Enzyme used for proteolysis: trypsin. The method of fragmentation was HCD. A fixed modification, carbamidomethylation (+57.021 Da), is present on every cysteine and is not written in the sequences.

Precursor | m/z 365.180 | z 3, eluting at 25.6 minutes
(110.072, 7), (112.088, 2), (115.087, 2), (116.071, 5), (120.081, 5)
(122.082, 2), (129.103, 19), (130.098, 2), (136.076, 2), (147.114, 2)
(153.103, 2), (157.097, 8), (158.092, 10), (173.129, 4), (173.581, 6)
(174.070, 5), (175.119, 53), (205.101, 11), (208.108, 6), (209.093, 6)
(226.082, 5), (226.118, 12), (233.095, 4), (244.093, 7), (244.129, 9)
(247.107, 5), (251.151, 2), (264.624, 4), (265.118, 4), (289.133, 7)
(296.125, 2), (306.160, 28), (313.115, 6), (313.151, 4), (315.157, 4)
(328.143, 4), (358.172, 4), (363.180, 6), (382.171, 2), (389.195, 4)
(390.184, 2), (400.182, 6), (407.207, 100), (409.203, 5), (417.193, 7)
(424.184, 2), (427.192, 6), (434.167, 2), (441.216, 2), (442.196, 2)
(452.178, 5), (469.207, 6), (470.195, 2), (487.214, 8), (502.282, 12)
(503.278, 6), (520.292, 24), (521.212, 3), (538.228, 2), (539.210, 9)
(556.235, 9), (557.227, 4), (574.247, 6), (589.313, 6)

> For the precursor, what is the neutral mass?
That works out to 1092.518 Da: (m/z − 1.00728) × 3.

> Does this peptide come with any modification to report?
No, there is none to report.

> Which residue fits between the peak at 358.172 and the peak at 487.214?
gap=129.042; residue=glutamate (E); residue mass=129.043

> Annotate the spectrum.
{"175.119": "y1", "306.160": "y2", "407.207": "y3", "520.292": "y4", "244.129": "b2", "358.172": "b3", "487.214": "b4", "574.247": "b5", "158.092": "y1-NH3", "289.133": "y2-NH3", "389.195": "y3-H2O", "390.184": "y3-NH3", "502.282": "y4-H2O", "589.313": "y5-H2O", "417.193": "y7-NH3++", "226.118": "b2-H2O", "469.207": "b4-H2O", "556.235": "b5-H2O", "205.101": "internal TM-CO", "226.082": "internal NE-H2O", "233.095": "internal TM", "244.093": "internal NE", "112.088": "immonium R-NH3"}

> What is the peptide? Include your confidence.
- DKNESLTMR - 98%

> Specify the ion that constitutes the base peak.
The ion observed at m/z 407.207 is y3. It represents the last 3 residues (TMR), charge 1+.

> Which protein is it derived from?
Nuclear mitotic apparatus protein 1 (NUMA1, Q14980), residues 283 to 291.

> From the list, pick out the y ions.
y1, y2, y3 and y4.